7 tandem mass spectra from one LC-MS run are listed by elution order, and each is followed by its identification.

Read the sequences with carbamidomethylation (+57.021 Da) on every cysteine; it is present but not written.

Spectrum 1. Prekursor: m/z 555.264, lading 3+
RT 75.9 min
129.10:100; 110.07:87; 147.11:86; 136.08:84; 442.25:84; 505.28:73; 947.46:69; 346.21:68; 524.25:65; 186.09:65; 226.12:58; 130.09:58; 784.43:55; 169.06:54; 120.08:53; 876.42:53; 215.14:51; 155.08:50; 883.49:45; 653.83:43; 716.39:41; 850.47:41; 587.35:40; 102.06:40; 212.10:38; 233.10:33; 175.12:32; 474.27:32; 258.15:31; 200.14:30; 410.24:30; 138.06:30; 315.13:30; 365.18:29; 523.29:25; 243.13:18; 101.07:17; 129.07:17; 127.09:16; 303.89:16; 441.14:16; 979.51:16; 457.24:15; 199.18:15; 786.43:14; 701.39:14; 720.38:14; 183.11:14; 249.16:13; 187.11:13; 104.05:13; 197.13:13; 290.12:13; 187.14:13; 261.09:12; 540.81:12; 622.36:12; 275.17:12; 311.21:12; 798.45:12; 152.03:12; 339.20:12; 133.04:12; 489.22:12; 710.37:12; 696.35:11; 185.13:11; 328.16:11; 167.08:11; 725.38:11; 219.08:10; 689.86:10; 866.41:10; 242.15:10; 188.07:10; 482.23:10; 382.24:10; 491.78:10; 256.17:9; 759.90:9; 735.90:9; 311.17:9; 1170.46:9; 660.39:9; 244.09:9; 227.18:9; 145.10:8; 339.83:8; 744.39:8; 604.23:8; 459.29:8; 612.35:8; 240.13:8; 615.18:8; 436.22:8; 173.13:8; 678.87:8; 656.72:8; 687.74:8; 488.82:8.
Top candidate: GQELAAM[Oxidation]ACELQAQK (very strong, 99%)
Elemental formula: C67H114N20O25S2
Cleavages seen: 10 of 14
Protein match: Periplakin (PPL, O60437)
Residues the ladder does not order: G1-Q2, L4-M7
Explained peaks: [(101.07, "imm. Q"), (102.06, "imm. E"), (104.05, "imm. M"), (129.10, "y1-H2O"), (130.09, "y1-NH3"), (133.04, "imm. C(cam)"), (147.11, "y1"), (169.06, "b2-NH3"), (186.09, "b2"), (256.17, "LAA internal"), (258.15, "y2-NH3"), (275.17, "y2"), (290.12, "AAM[Oxidation] internal"), (315.13, "b3"), (328.16, "QAQ internal"), (346.21, "y3"), (457.24, "y4-NH3"), (474.27, "y4"), (482.23, "b5-NH3"), (587.35, "y5"), (716.39, "y6"), (876.42, "y7"), (947.46, "y8")]

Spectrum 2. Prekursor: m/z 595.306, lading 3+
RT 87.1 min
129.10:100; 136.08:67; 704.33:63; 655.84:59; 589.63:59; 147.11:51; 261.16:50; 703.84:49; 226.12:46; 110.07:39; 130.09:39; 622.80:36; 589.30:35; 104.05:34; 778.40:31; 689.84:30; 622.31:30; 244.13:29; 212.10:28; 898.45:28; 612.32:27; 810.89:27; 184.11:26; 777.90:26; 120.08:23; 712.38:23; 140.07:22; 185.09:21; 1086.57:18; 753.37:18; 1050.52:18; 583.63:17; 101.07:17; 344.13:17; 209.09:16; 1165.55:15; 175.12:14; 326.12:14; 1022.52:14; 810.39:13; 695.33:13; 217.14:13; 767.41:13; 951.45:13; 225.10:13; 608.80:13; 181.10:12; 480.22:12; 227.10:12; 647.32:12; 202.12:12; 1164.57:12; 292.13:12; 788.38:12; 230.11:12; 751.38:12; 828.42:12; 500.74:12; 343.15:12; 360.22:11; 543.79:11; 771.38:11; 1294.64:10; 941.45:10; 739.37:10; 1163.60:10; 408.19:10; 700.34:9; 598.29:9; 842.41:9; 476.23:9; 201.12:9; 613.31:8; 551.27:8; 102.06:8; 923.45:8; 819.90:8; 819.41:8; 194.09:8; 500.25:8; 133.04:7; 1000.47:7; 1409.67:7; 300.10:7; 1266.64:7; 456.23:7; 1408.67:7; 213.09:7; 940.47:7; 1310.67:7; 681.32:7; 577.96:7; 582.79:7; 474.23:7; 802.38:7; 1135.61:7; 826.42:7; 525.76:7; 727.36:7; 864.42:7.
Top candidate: QTMLSHYRPFYVNK (very strong, 99%)
Elemental formula: C82H122N22O21S
Cleavages seen: 10 of 13
Protein match: Tripartite motif-containing protein 29 (TRIM29, Q14134)
Residues the ladder does not order: Y7-R8, P9-Y11
Explained peaks: [(101.07, "a1"), (104.05, "imm. M"), (110.07, "imm. H"), (120.08, "imm. F"), (129.10, "y1-H2O"), (130.09, "y1-NH3"), (136.08, "imm. Y"), (147.11, "y1"), (201.12, "LS internal"), (202.12, "a2"), (212.10, "b2-H2O"), (213.09, "b2-NH3"), (225.10, "SH internal"), (230.11, "b2"), (244.13, "y2-NH3"), (261.16, "y2"), (343.15, "b3-H2O"), (344.13, "b3-NH3"), (360.22, "y3"), (408.19, "PFY internal"), (456.23, "b4-H2O"), (500.25, "b8-H2O++"), (500.74, "b8-NH3++"), (543.79, "y8++"), (589.30, "precursor-H2O+++"), (589.63, "precursor-NH3+++"), (612.32, "y9++"), (622.31, "b10-H2O++"), (622.80, "b10-NH3++"), (647.32, "y10-NH3++"), (655.84, "y10++"), (703.84, "b11-H2O++"), (704.33, "b11-NH3++"), (712.38, "y11++"), (753.37, "b12-H2O++"), (767.41, "y6"), (777.90, "y12++"), (778.40, "y12++ M+1"), (810.39, "b13-H2O++"), (810.89, "b13-NH3++"), (819.41, "b13++"), (828.42, "y13++"), (1000.47, "b8-NH3"), (1086.57, "y8"), (1310.67, "y10")]

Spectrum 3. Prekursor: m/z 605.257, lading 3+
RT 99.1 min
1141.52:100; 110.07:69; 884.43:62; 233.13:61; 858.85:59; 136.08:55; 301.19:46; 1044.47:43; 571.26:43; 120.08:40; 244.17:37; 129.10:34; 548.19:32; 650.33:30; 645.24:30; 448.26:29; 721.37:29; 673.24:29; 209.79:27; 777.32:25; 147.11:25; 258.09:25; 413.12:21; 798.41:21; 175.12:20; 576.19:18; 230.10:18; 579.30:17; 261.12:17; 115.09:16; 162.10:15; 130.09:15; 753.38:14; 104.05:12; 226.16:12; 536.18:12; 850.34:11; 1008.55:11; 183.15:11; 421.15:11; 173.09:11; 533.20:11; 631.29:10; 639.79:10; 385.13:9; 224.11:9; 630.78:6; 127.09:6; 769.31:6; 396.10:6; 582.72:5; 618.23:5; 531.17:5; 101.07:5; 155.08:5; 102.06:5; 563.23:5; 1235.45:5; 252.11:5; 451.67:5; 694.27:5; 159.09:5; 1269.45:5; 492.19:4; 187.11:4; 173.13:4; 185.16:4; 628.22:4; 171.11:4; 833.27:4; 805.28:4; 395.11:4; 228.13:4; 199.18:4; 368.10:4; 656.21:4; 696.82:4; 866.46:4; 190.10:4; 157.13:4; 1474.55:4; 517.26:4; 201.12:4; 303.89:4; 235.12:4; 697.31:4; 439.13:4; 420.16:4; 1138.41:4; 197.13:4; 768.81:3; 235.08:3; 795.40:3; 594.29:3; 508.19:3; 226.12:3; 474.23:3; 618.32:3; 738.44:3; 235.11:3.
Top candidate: PYCN[Deamidated]HPCYAAMFGPK (very strong, 99%)
Elemental formula: C81H112N20O22S3
Cleavages seen: 14 of 14
Protein match: Cysteine-rich protein 1 (CRIP1, P50238)
Residues the ladder does not order: none
Explained peaks: [(104.05, "imm. M"), (110.07, "imm. H"), (120.08, "imm. F"), (127.09, "GP-CO internal"), (129.10, "y1-H2O"), (130.09, "y1-NH3"), (136.08, "imm. Y"), (147.11, "y1"), (155.08, "GP internal"), (226.16, "y2-H2O"), (230.10, "PC-CO internal"), (233.13, "a2"), (235.11, "YA internal"), (235.12, "HP internal"), (244.17, "y2"), (258.09, "PC internal"), (261.12, "b2"), (301.19, "y3"), (413.12, "CN[Deamidated]H internal"), (421.15, "b3"), (439.13, "YCN[Deamidated] internal"), (448.26, "y4"), (492.19, "PCYA internal"), (508.19, "a4"), (536.18, "b4"), (563.23, "PCYAA internal"), (571.26, "y10++"), (576.19, "YCN[Deamidated]H internal"), (579.30, "y5"), (582.72, "b9++"), (618.23, "b10++"), (639.79, "y11++"), (645.24, "a5"), (650.33, "y6"), (656.21, "b5-NH3"), (673.24, "b5"), (694.27, "PCYAAM internal"), (697.31, "y12++"), (721.37, "y7"), (768.81, "y13-NH3++"), (769.31, "y13-NH3++ M+1"), (777.32, "y13++"), (850.34, "y14-NH3++"), (858.85, "y14++"), (884.43, "y8"), (1044.47, "y9"), (1141.52, "y10"), (1235.45, "b10")]

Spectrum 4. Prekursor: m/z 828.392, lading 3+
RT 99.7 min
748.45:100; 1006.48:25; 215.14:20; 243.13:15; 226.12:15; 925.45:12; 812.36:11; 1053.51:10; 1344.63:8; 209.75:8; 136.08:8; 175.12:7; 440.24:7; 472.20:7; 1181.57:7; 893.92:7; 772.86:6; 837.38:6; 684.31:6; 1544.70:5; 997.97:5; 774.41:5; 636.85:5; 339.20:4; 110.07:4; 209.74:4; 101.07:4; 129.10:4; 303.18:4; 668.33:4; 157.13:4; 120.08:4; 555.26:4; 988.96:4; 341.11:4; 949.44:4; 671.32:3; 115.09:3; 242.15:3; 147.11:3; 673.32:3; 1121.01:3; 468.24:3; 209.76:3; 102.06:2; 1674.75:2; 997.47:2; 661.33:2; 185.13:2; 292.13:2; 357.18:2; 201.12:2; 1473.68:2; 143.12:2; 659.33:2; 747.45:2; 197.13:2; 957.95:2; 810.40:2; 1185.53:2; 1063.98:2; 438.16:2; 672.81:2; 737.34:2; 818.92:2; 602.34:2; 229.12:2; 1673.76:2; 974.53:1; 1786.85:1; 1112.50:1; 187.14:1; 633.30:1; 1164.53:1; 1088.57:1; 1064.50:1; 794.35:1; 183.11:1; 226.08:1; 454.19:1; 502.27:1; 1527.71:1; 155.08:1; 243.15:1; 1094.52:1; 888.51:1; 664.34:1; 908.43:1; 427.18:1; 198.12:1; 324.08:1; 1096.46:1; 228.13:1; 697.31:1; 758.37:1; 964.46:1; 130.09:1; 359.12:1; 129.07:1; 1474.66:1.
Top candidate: LQ[Deamidated]NDPQLEAEYQQLQEDHQR (very strong, 98%)
Elemental formula: C104H159N31O40
Cleavages seen: 19 of 19
Protein match: Periplakin (PPL, O60437)
Residues the ladder does not order: none
Explained peaks: [(101.07, "imm. Q"), (102.06, "imm. E"), (110.07, "imm. H"), (136.08, "imm. Y"), (175.12, "y1"), (198.12, "PQ-CO internal"), (215.14, "a2"), (226.12, "PQ internal"), (242.15, "QL internal"), (243.13, "b2"), (292.13, "YQ internal"), (303.18, "y2"), (339.20, "PQL internal"), (357.18, "b3"), (359.12, "Q[Deamidated]ND internal"), (440.24, "y3"), (454.19, "b4-H2O"), (468.24, "PQLE internal"), (472.20, "b4"), (555.26, "y4"), (668.33, "PQLEAE internal"), (672.81, "y10++"), (684.31, "y5"), (697.31, "b6"), (737.34, "y11++"), (772.86, "y12++"), (794.35, "y6-H2O"), (810.40, "b7"), (812.36, "y6"), (837.38, "y13++"), (893.92, "y14++"), (908.43, "y7-NH3"), (925.45, "y7"), (949.44, "y15-NH3++"), (957.95, "y15++"), (997.47, "y16-H2O++"), (997.97, "y16-NH3++"), (1006.48, "y16++"), (1053.51, "y8"), (1063.98, "y17++"), (1112.50, "y18-NH3++"), (1121.01, "y18++"), (1164.53, "y9-NH3"), (1181.57, "y9"), (1185.53, "y19++"), (1344.63, "y10"), (1473.68, "y11"), (1544.70, "y12"), (1673.76, "y13"), (1674.75, "y13 M+1"), (1786.85, "y14")]

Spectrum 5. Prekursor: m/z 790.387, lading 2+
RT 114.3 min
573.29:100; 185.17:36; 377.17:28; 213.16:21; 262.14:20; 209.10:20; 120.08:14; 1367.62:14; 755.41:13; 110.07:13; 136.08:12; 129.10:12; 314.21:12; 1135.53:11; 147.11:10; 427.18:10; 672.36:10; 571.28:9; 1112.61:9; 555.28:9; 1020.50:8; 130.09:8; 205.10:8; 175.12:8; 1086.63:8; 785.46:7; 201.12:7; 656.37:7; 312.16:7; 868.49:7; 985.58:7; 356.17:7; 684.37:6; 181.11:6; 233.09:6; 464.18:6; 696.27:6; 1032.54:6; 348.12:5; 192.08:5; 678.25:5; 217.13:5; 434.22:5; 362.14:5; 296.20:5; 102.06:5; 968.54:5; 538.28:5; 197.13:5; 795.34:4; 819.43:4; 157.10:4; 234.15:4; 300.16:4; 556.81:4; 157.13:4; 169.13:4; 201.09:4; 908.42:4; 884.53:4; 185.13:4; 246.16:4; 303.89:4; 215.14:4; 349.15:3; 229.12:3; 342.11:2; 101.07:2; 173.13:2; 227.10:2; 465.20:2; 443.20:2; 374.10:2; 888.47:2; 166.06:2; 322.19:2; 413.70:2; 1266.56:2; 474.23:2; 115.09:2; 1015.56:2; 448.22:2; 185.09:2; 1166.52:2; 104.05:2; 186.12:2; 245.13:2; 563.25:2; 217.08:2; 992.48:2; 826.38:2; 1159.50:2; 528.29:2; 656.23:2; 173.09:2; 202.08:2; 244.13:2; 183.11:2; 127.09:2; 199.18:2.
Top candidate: IVTMDSNFVPVN[Deamidated]DK (very strong, 99%)
Elemental formula: C69H110N16O24S
Cleavages seen: 10 of 13
Protein match: Alpha-2-macroglobulin-like protein 1 (A2ML1, A8K2U0)
Residues the ladder does not order: I1-V2, S6-N7, P10-V11
Explained peaks: [(104.05, "imm. M"), (120.08, "imm. F"), (129.10, "y1-H2O"), (130.09, "y1-NH3"), (147.11, "y1"), (169.13, "VP-CO internal"), (173.13, "VT-CO internal"), (183.11, "VT-H2O internal"), (185.17, "a2"), (197.13, "VP internal"), (201.12, "VT internal"), (202.08, "SN internal"), (205.10, "TM-CO internal"), (213.16, "b2"), (233.09, "TM internal"), (244.13, "y2-H2O"), (262.14, "y2"), (296.20, "b3-H2O"), (312.16, "PVN[Deamidated] internal"), (314.21, "b3"), (348.12, "TMD internal"), (349.15, "SNF internal"), (377.17, "y3"), (427.18, "PVN[Deamidated]D internal"), (448.22, "SNFV internal"), (464.18, "DSNF internal"), (555.28, "y5-H2O"), (573.29, "y5"), (672.36, "y6"), (819.43, "y7"), (908.42, "b8"), (1020.50, "y9"), (1135.53, "y10"), (1367.62, "y12")]

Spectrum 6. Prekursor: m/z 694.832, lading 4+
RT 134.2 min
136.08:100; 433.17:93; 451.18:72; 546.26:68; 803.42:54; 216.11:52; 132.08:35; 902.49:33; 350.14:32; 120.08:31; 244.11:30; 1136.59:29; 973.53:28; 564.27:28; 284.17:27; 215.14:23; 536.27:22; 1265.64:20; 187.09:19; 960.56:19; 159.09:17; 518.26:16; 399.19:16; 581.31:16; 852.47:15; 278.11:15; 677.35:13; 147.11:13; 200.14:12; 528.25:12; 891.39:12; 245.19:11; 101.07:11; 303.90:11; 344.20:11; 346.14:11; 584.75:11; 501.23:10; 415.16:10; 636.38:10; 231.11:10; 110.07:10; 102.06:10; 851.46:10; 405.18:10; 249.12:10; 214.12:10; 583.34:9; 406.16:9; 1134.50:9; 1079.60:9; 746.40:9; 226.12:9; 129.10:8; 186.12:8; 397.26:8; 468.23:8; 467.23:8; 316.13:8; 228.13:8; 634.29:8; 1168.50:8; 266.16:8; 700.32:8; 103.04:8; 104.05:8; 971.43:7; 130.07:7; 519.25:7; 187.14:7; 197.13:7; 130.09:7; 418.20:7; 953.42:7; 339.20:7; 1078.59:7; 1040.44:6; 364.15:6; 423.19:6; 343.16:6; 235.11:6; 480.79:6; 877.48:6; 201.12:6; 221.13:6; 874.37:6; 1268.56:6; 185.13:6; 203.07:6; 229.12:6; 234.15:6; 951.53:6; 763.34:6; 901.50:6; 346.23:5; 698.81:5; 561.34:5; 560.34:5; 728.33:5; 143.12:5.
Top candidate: GWQDRGPSSYYNVEYAVGYWIHK picked at isotope +1 (strong, 90%)
Elemental formula: C130H175N33O36
Cleavages seen: 15 of 22
Protein match: Chitinase-3-like protein 2 (CHI3L2, Q15782)
Residues the ladder does not order: G1-W2, Q3-G6, Y11-V13
Explained peaks: [(101.07, "imm. Q"), (102.06, "imm. E"), (110.07, "imm. H"), (129.10, "y1-H2O"), (130.09, "y1-NH3"), (136.08, "imm. Y"), (147.11, "y1"), (159.09, "imm. W"), (216.11, "a2"), (228.13, "AVG internal"), (244.11, "b2"), (266.16, "y2-H2O"), (284.17, "y2"), (343.16, "NVE internal"), (346.14, "EYA-H2O internal"), (364.15, "EYA internal"), (397.26, "y3"), (399.19, "b7++"), (583.34, "y4"), (700.32, "b6"), (746.40, "y5"), (803.42, "y6"), (902.49, "y7"), (953.42, "b9-H2O"), (971.43, "b9"), (973.53, "y8"), (1134.50, "b10"), (1136.59, "y9"), (1265.64, "y10")]

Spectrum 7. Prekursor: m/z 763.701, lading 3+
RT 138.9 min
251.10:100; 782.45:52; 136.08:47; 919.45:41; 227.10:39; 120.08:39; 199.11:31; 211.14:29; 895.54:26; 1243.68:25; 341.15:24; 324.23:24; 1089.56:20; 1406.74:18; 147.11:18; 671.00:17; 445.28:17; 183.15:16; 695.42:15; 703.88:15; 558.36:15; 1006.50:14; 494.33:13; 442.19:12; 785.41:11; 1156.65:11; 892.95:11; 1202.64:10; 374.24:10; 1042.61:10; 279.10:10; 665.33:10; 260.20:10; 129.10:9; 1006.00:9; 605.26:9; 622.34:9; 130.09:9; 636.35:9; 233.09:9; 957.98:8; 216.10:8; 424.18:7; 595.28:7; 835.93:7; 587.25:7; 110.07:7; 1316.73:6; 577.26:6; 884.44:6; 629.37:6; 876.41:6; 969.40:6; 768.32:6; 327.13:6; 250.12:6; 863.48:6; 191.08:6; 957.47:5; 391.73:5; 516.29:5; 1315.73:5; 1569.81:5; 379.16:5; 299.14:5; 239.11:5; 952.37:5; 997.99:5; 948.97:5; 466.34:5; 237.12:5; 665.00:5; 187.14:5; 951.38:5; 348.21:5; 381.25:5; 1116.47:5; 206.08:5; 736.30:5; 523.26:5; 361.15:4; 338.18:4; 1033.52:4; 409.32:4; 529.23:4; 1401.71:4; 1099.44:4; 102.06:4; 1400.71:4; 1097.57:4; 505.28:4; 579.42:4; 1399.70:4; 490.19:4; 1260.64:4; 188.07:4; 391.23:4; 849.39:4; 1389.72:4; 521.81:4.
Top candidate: N[Deamidated]YPENTYYSNFISHLANIK (very strong, 99%)
Elemental formula: C105H149N25O33
Cleavages seen: 17 of 18
Protein match: Carbonic anhydrase 6 (CA6, P23280)
Residues the ladder does not order: N1-Y2
Explained peaks: [(102.06, "imm. E"), (110.07, "imm. H"), (120.08, "imm. F"), (129.10, "y1-H2O"), (130.09, "y1-NH3"), (136.08, "imm. Y"), (147.11, "y1"), (199.11, "PE-CO internal"), (216.10, "NT internal"), (227.10, "PE internal"), (251.10, "a2"), (260.20, "y2"), (279.10, "b2"), (299.14, "YY-CO internal"), (327.13, "YY internal"), (338.18, "ISH internal"), (341.15, "PEN internal"), (348.21, "y6++"), (361.15, "NTY-H2O internal"), (374.24, "y3"), (379.16, "NTY internal"), (391.73, "y7++"), (442.19, "PENT internal"), (445.28, "y4"), (521.81, "y9++"), (558.36, "y5"), (605.26, "PENTY internal"), (622.34, "y11++"), (671.00, "y17+++"), (695.42, "y6"), (703.88, "y12++"), (768.32, "PENTYY internal"), (782.45, "y7"), (785.41, "y13++"), (835.93, "y14++"), (884.44, "y15-NH3++"), (892.95, "y15++"), (895.54, "y8"), (948.97, "y16-NH3++"), (957.47, "y16++"), (957.98, "y16++ M+1"), (1006.00, "y17++"), (1006.50, "y17++ M+1"), (1042.61, "y9"), (1156.65, "y10"), (1243.68, "y11"), (1389.72, "y12-NH3"), (1406.74, "y12"), (1569.81, "y13")]

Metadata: Sample organism: Homo sapiens. Recorded for this sample: material: stimulated saliva; extract: LysC and trypsin digest; method: nano-LC C18 reversed phase, Q Exactive HF, top12 DDA HCD. Peptides were produced with trypsin as the protease. Fragmentation by HCD.